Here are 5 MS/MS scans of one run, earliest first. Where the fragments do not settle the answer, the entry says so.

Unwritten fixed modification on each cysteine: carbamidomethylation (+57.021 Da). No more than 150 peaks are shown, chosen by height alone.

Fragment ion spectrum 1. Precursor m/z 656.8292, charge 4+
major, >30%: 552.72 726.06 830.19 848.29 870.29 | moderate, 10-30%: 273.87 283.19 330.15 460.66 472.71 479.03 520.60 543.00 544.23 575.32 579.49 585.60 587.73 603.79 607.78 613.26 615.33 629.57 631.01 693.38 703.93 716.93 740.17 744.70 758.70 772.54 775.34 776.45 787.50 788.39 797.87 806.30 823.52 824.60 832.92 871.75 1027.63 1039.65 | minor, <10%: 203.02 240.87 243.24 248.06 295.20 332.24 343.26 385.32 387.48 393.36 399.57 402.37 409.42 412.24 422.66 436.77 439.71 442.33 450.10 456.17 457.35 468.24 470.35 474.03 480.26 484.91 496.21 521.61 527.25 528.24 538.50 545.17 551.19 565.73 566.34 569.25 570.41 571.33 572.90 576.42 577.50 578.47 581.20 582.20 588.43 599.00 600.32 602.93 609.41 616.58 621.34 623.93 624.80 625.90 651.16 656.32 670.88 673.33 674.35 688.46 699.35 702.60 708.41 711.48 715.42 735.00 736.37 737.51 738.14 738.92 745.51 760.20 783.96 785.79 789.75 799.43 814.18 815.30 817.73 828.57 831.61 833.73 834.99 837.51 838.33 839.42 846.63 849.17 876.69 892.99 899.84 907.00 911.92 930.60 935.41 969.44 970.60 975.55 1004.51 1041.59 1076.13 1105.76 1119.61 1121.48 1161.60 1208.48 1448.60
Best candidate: HPLKPDNQPFPQSVSESCPGKFK
Match probability: 99%
Modified residues: only the fixed ones; Theoretical neutral mass: 2623.2853 Da; Error: +0.9 ppm; Bonds covered: 9 of 22; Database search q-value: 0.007; Protein: Histidine-rich glycoprotein (HRG, P04196); Order not shown by the fragments: P2-D6, N7-Q8, P11-Q12, S13-V14, S15-E16, C18-K23
Peak identities: 736.37 y_6 | 823.52 y_7 | 1039.65 y_9 | 613.26 y_11²⁺ | 726.06 y_13²⁺ | 799.43 y_14²⁺ | 848.29 y_15²⁺ | 830.19 y_22³⁺ | 688.46 b_6 | 930.60 b_8 | 1027.63 b_9 | 587.73 b_10²⁺ | 806.30 y_7-NH3 | 330.15 b_3-H2O | 824.60 y_7+i

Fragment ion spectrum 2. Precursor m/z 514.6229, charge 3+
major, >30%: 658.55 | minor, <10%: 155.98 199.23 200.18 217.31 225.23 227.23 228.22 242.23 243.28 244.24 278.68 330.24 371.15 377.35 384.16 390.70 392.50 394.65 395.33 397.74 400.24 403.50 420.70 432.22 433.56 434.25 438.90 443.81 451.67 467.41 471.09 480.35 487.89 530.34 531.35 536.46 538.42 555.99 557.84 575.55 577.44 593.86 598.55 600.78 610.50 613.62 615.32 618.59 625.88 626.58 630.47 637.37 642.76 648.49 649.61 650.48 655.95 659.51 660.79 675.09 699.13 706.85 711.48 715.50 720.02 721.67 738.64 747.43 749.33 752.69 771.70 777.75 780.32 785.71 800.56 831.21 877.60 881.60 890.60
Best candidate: EPEVPPVKVPEPPK
Match probability: 70%
Peak identities: 593.86 y_11²⁺ | 658.55 y_12²⁺ | 706.85 y_13²⁺ | 199.23 a_2

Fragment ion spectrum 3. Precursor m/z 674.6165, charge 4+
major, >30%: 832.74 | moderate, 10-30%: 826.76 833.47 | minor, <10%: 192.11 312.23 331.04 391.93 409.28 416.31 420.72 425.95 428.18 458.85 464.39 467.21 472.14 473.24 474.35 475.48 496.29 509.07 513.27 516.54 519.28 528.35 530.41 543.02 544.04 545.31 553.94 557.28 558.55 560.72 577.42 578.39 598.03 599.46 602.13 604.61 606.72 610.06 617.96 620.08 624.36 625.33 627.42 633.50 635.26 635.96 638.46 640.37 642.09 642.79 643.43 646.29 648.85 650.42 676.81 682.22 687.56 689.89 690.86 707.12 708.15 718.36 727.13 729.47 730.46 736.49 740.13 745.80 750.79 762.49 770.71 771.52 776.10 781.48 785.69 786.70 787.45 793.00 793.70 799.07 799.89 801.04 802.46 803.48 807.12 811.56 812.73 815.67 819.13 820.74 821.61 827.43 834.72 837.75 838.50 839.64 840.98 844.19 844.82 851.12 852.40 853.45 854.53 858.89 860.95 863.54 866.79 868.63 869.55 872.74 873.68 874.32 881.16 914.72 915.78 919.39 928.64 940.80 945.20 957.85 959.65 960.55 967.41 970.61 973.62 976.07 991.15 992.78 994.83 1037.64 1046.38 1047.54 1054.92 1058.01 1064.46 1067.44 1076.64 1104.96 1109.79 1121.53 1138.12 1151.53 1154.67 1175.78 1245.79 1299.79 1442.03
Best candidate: SITCIHGVWTQLPQCVAIDKLKK
Match probability: 99%
Modified residues: only the fixed ones; Theoretical neutral mass: 2694.4349 Da; Error: +0.7 ppm; Bonds covered: 5 of 22; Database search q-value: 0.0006; Protein: Complement factor H (CFH, P08603); Order not shown by the fragments: S1-I2, I5-W9, T10-L12, P13-K23
Peak identities: 650.42 y_11²⁺ | 821.61 y_14²⁺ | 745.80 y_19³⁺ | 799.07 y_20³⁺ | 832.74 y_21³⁺ | 826.76 y_21-H2O³⁺ | 633.50 b_11-H2O²⁺ | 689.89 b_12-H2O²⁺

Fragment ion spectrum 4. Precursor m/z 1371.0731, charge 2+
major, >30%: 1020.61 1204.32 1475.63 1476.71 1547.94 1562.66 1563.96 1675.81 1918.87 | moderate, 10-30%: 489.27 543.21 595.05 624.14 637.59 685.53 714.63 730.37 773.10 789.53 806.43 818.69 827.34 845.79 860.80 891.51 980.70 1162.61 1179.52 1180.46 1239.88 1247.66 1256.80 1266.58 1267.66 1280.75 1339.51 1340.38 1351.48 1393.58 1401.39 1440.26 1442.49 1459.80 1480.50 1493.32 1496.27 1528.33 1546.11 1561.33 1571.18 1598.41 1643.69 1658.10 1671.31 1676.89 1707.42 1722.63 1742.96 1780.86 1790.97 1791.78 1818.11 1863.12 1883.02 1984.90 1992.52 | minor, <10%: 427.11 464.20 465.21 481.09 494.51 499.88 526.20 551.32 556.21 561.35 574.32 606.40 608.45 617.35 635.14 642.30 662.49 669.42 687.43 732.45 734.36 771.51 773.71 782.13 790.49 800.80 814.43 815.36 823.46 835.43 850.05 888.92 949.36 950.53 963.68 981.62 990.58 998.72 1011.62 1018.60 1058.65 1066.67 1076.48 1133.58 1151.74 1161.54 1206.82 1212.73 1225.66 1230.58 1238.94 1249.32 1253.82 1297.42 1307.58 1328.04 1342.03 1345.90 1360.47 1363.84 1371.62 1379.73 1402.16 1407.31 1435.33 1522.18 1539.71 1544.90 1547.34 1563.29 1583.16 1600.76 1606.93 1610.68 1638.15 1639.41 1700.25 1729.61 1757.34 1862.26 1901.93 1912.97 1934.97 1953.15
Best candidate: CSSPEVYGADISPNMLCAGYFDCK
Match probability: 99%
Modified residues: only the fixed ones; Theoretical neutral mass: 2740.1277 Da; Error: +1.4 ppm; Bonds covered: 10 of 23; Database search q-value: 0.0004; Protein: Hepatocyte growth factor activator serine protease (HGFAC, Q04756); Order not shown by the fragments: C1-S3, P4-E5, V6-Y7, G8-D10, P13-M15, C17-A18, Y20-K24
Peak identities: 732.45 y_5 | 789.53 y_6 | 1020.61 y_8 | 1133.58 y_9 | 1475.63 y_12 | 1562.66 y_13 | 1675.81 y_14 | 1918.87 y_17 | 1204.32 y_21²⁺ | 561.35 b_5 | 823.46 b_7 | 1179.52 b_11 | 1266.58 b_12 | 551.32 y_4-H2O | 1901.93 y_17-NH3 | 543.21 b_5-H2O | 642.30 b_6-H2O | 1161.54 b_11-H2O | 1934.97 b_18-H2O | 790.49 y_6+i | 1267.66 b_12+i | 1476.71 y_12+i | 1676.89 y_14+i

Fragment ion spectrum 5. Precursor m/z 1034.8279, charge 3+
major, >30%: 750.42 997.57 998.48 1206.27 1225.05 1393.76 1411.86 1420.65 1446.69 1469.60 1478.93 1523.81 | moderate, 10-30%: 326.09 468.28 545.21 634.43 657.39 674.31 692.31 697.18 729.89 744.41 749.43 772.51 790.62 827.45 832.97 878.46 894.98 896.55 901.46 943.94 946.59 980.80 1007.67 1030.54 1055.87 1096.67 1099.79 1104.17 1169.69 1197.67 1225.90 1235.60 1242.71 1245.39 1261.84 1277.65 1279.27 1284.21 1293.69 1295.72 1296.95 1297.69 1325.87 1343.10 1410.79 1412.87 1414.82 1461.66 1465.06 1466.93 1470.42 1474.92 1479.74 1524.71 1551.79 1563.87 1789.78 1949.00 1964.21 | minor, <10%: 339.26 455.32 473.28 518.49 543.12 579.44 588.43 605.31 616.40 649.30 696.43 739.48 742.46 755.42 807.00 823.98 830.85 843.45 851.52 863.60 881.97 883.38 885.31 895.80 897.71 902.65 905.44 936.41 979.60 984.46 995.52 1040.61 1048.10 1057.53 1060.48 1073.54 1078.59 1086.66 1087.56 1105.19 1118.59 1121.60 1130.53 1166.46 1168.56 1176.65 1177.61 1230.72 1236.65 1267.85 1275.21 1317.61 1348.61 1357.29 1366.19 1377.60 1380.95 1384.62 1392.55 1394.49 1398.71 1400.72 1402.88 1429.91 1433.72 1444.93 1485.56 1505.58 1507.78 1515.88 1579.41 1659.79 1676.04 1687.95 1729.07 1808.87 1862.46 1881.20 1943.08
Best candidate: EMMQTAMQNTMLINGIAQVTFDSETAVK
Match probability: 90%
Modified residues: none; Theoretical neutral mass: 3101.4542 Da; Error: +2.5 ppm; Bonds covered: 13 of 27; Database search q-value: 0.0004; Protein: Complement C5 (C5, P01031); Order not shown by the fragments: E1-A6, M7-T10, N14-I16, A17-Q18, S23-T25, A26-V27
Peak identities: 634.43 y_6 | 749.43 y_7 | 896.55 y_8 | 997.57 y_9 | 1096.67 y_10 | 1295.72 y_12 | 790.62 y_15²⁺ | 1206.27 y_22²⁺ | 692.31 b_6 | 1166.46 b_10 | 1297.69 b_11 | 1410.79 b_12 | 1523.81 b_13 | 1104.17 b_20²⁺ | 1177.61 b_21²⁺ | 1393.76 b_25²⁺ | 1478.93 b_27²⁺ | 616.40 y_6-H2O | 979.60 y_9-H2O | 1078.59 y_10-H2O | 1469.60 b_27-H2O²⁺ | 897.71 y_8+i | 998.48 y_9+i | 1524.71 b_13+i

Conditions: The sample was obtained from Homo sapiens. Plasma proteomics of human participants challenged with wild-type toxigenic or toxin-negative Salmonella Typhi, compared with uninfected baseline samples. The study asks which host proteins are released in response to typhoid toxin during bacteraemia. The sample: material: blood plasma, immunodepleted of 14 abundant proteins. The protein sample was treated with trypsin for digestion. Fragmentation was carried out by CID, with LTQ Orbitrap Elite as the instrument. Fragment tolerance: 0.5 m/z.